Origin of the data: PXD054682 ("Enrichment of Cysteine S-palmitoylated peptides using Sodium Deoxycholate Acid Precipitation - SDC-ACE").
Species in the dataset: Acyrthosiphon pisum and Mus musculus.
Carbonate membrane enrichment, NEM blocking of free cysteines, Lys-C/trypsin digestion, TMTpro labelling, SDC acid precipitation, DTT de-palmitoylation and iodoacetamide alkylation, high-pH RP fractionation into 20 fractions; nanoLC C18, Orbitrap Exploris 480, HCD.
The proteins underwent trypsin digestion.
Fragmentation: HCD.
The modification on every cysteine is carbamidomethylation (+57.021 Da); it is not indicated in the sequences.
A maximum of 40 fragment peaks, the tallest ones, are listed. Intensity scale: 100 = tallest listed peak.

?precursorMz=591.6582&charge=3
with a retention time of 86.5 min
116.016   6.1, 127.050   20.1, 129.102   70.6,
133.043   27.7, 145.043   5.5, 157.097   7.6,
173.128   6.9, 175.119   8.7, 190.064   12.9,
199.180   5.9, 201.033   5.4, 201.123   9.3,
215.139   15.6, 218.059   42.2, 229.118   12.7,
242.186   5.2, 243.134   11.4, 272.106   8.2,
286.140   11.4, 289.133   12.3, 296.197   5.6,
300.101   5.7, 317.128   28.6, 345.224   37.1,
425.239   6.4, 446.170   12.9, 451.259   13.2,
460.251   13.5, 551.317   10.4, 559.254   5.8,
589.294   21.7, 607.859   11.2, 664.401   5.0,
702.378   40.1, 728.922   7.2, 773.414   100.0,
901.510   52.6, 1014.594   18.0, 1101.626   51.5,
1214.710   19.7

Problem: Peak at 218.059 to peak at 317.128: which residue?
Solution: Observed difference: 99.069. Matching residue: valine (V). Residue mass: 99.068.

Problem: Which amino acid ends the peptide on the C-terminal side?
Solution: R = arginine.

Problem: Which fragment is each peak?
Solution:
129.10	GV-CO internal
133.04	a1
157.10	GV internal
173.13	IS-CO internal
175.12	y1
190.06	a2
201.12	IS internal
215.14	EI-CO internal
218.06	b2
229.12	VE internal
242.19	LK internal
243.13	EI internal
286.14	GVE internal
289.13	a3
317.13	b3
345.22	y3
446.17	b4
451.26	y8++
460.25	y4
551.32	y10++
559.25	b5
589.29	y5
607.86	y11++
664.40	y12++
702.38	y6
728.92	y13++
773.41	y7
901.51	y8
1014.59	y9
1101.63	y10
1214.71	y11

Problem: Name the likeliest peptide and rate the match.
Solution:
1. CGVEIISLKALEDLGR (99%)

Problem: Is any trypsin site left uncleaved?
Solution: The number of missed sites is 1: after K9.

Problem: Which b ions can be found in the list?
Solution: b2, b3, b4 and b5.